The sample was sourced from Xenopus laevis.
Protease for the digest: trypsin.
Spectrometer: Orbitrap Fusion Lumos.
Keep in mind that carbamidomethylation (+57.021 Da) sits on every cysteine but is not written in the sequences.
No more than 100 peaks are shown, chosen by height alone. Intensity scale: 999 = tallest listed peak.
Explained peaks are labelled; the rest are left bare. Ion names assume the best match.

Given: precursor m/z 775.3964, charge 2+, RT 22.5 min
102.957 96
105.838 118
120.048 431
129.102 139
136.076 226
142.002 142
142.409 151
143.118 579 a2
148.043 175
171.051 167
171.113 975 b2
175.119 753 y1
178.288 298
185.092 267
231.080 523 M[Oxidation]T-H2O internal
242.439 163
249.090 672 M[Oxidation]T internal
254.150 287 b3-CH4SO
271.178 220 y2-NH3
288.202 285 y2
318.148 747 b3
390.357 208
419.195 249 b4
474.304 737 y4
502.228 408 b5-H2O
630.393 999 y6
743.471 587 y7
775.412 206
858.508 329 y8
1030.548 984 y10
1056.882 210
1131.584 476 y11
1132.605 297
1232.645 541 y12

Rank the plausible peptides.
GLM[Oxidation]TTGDDIGVSVIR
Estimated confidence: very high

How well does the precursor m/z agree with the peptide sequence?
Error -2.3 ppm vs. calculated m/z 775.3982.